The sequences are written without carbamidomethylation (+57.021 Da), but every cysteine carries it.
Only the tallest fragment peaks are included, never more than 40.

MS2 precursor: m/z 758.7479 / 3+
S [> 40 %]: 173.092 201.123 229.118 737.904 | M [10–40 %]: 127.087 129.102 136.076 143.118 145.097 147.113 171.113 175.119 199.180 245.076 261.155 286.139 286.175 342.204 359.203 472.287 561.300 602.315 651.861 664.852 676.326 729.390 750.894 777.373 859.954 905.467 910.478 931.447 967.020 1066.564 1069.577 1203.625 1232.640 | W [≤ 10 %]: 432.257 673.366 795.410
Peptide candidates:
* EVLITSLAMLHTK(+42.01)HADLPSR, 0.99
Modifications: acetylation on K13
Precursor mass error: +0.7 ppm
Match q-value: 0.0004
From protein: Carboxyl transferase (SCO5535, O86517)
Organism: Streptomyces coelicolor
Precursor neutral mass: 2273.222 Da
Interpreted peaks: 175.12 is y1, 359.20 is y3, 472.29 is y4, 795.41 is y7, 1066.56 is y9, 1203.63 is y10, 602.32 is y10^2, 859.95 is y15^2, 910.48 is y16^2, 967.02 is y17^2, 229.12 is b2, 342.20 is b3, 750.89 is y13-18^2, 201.12 is a2, 143.12 is K(ac) immonium

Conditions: The sample material stems from Streptomyces coelicolor. The study maps lysine acetylation and succinylation in Streptomyces coelicolor and tests how deleting the sirtuin-type deacylases CobB1 and CobB2 changes them. Wild type was profiled for the acetylome, and wild type, ∆SccobB1 and ∆SccobB2 were quantified in three biological replicates after antibody enrichment of acetylated or succinylated peptides. Recorded for this sample: strain: M145; material: mycelium cells; medium: TSB with 50 mM glucose; time: log phase, 2 days. Digestion: trypsin. Which instrument and fragmentation? Q Exactive HF-X and HCD.